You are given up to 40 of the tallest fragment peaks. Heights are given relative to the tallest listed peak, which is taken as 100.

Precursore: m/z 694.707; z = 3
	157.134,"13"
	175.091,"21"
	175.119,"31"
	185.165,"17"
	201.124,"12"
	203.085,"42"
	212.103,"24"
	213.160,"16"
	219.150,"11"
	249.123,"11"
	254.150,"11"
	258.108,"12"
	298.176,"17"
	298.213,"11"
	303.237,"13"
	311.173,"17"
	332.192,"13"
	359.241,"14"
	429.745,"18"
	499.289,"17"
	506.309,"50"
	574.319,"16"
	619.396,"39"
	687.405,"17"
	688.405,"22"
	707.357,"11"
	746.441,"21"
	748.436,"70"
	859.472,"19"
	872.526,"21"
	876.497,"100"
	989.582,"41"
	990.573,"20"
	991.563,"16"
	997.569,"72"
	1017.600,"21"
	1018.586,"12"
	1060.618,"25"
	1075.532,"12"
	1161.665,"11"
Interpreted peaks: y1 +R = 175.119, y2 +K[+56.0262] = 359.241, y3 +F = 506.309, y4 +L = 619.396, y5 +E = 748.436, y6 +Q = 876.497, y7 +I = 989.582, y8 +A = 1060.618, y9 +T = 1161.665, b2 +MA = 203.085, y6-NH3 = 859.472, y6-H2O 2+ = 429.745, b11-H2O = 1075.532, a2 = 175.091, internal VT = 201.124, internal TF = 249.123, internal QE = 258.108
Assignment: MAVTFIGNSTAIQELFK[+56.0262]R
Confidence: fairly high
Mods: propionylation on K17; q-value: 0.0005; Measured neutral mass: 2081.099 Da

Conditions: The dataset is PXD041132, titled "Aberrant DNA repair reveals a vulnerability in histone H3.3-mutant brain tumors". The biological source of the sample is Homo sapiens. Cleaved with trypsin. MS/MS on Q Exactive HF, fragmentation by HCD.